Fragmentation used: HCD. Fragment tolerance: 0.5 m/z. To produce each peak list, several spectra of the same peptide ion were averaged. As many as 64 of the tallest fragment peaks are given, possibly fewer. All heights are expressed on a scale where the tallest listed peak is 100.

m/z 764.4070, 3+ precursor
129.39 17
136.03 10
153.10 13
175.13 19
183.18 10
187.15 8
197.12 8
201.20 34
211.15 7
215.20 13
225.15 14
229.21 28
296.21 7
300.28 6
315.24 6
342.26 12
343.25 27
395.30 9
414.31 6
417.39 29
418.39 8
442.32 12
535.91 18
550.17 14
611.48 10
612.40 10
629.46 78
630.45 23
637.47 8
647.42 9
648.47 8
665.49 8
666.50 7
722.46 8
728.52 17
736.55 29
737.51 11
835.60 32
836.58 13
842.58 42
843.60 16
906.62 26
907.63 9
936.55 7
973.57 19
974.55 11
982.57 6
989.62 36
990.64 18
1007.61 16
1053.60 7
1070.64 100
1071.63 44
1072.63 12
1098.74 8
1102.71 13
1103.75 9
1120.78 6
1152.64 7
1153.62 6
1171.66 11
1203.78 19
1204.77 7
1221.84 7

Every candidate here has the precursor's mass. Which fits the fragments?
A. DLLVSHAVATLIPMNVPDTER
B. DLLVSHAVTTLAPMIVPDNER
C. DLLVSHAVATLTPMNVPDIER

Final answer: C, DLLVSHAVATLTPMNVPDIER. How many b and y ions match? 12 for A, 17 for B and 20 for C.

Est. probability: 0.99
Annotation:
175.13 → y1
417.39 → y3
629.46 → y5
315.24 → y5++
728.52 → y6
842.58 → y7
973.57 → y8
1070.64 → y9
535.91 → y9++
1171.66 → y10
229.21 → b2
342.26 → b3
665.49 → b6
736.55 → b7
835.60 → b8
906.62 → b9
1007.61 → b10
1120.78 → b11
1221.84 → b12
612.40 → y5-NH3
1053.60 → y9-NH3
211.15 → b2-H2O
647.42 → b6-H2O
989.62 → b10-H2O
1102.71 → b11-H2O
1203.78 → b12-H2O
201.20 → a2
637.47 → a6
611.48 → b12++ or y5-H2O
630.45 → y5 M+1
737.51 → b7 M+1
836.58 → b8 M+1
843.60 → y7 M+1
907.63 → b9 M+1
974.55 → y8 M+1
990.64 → b10-H2O M+1
1071.63 → y9 M+1
1103.75 → b11-H2O M+1
1204.77 → b12-H2O M+1